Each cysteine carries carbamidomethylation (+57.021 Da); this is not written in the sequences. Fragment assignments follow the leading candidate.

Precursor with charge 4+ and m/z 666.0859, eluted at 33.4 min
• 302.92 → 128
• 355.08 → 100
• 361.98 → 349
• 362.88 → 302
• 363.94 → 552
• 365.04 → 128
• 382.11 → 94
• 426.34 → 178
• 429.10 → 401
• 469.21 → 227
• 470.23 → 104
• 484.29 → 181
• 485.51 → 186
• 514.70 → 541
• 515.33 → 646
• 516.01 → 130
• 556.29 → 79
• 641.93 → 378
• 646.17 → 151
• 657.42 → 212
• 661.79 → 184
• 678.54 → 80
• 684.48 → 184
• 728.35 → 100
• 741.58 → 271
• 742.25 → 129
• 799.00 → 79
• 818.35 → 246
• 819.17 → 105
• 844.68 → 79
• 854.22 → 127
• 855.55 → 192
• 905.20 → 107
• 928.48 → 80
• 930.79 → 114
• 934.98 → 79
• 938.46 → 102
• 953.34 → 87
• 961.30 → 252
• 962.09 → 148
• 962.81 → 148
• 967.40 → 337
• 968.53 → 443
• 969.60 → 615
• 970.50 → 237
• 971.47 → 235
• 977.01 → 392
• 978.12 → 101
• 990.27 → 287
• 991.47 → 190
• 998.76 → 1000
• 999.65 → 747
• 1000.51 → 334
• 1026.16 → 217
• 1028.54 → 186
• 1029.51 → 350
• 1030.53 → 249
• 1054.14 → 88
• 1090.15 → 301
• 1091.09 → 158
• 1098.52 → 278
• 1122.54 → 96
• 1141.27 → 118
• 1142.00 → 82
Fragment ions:
y6 742.25
y8 +VQ 969.60
z4 484.29
z8 953.34
z20^2 1054.14
z22^2 +SS 1141.27
c3 +QHV 382.11
c4 +S 469.21
c5 +S 556.29
c6 +T 657.42
c7 +A 728.35
c9 +SI 928.48
c10 +T 1029.51
c14^2 684.48
c15^2 +N 741.58
c17^2 +DL 855.55
c18^2 +V 905.20
c21^2 +QIE 1090.15
Peptide: QHVSSTASITSGGHNDLVQIEQPQK, high, 99%
Mods: none | Calculated monoisotopic mass: 2660.3154 Da | Precursor mass error: -0.3 ppm | Share of listed intensity explained: 23% | Protein's organism: Saccharomyces cerevisiae | Observed mass: 2660.314 Da

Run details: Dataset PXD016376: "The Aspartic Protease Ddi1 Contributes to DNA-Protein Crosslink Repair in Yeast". Sample organism: Saccharomyces cerevisiae. Sample details: material: chromatin fraction. Protease used: trypsin. Acquisition details: instrument Orbitrap Fusion, fragmentation EThcD. Low-resolution MS/MS; allow 0.5 m/z on fragment masses.